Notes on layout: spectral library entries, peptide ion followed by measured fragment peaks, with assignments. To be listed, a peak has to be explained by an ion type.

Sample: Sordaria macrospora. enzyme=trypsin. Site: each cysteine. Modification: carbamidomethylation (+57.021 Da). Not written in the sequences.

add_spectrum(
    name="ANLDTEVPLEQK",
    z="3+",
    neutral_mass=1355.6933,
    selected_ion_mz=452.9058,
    ms2=[(101.071, 58, "Imm-Q"), (102.055, 124, "Imm-E"), (129.102, 278, "y1-H2O"), (130.086, 70, "y1-NH3"), (147.112, 155, "y1"), (158.093, 41, "a2"), (169.060, 38, "b2-NH3"), (183.149, 291, "PL-CO internal"), (186.087, 304, "b2"), (199.072, 41, "DT-H2O internal"), (211.144, 222, "PL internal"), (217.082, 38, "DT internal"), (228.134, 77, "NL internal"), (231.097, 93, "TE internal"), (257.161, 81, "y2-H2O"), (258.109, 66, "EQ internal"), (258.145, 221, "y2-NH3"), (275.170, 249, "y2"), (299.170, 99, "b3"), (307.679, 427, "y5++"), (328.113, 70, "DTE-H2O internal"), (340.186, 229, "PLE internal"), (346.121, 36, "DTE internal"), (386.202, 324, "y3-H2O"), (397.174, 54, "b4-NH3"), (404.214, 100, "y3"), (414.196, 67, "b4"), (468.245, 169, "PLEQ internal"), (498.225, 37, "b5-NH3"), (517.298, 288, "y4"), (596.338, 53, "y5-H2O"), (614.351, 999, "y5"), (626.267, 148, "b6-H2O"), (644.286, 166, "b6")]
)
Conf.: 99%

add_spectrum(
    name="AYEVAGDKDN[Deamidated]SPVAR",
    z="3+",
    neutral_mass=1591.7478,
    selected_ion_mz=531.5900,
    ms2=[(136.076, 750, "Imm-Y"), (175.119, 180, "y1"), (207.113, 999, "a2"), (235.107, 381, "b2"), (246.156, 41, "y2"), (364.150, 180, "b3"), (442.276, 277, "y4"), (529.307, 623, "y5"), (565.777, 110, "y11++"), (644.336, 283, "y6"), (759.361, 274, "y7"), (1130.533, 42, "y11"), (1131.536, 48, "y11 isotope")]
)
Conf.: 99%

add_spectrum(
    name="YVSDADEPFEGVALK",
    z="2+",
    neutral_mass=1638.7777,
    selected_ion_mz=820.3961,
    ms2=[(120.081, 22, "Imm-F"), (129.102, 30, "y1-H2O"), (130.086, 25, "y1-NH3"), (136.076, 572, "Imm-Y"), (147.113, 63, "y1"), (187.071, 34, "DA internal"), (187.108, 23, "VS internal"), (203.066, 82, "SD internal"), (228.134, 47, "GVA internal"), (235.144, 999, "a2"), (245.077, 34, "DE internal"), (245.129, 13, "b2-H2O"), (260.197, 25, "y2"), (263.139, 292, "b2"), (274.104, 59, "SDA internal"), (302.133, 16, "VSD internal"), (331.232, 110, "y3"), (350.172, 46, "b3"), (374.172, 64, "EPF internal"), (389.130, 83, "SDAD internal"), (430.301, 32, "y4"), (431.193, 41, "PFEG internal"), (465.198, 13, "b4"), (487.323, 159, "y5"), (530.263, 57, "PFEGV internal"), (601.296, 58, "PFEGVA internal"), (616.372, 60, "y6"), (651.261, 31, "b6"), (763.429, 29, "y7"), (860.484, 842, "y8"), (971.516, 93, "y9-H2O"), (989.533, 191, "y9"), (1104.557, 323, "y10"), (1175.595, 211, "y11"), (1290.618, 155, "y12"), (1359.637, 57, "y13-H2O"), (1377.652, 707, "y13")]
)
Conf.: 99%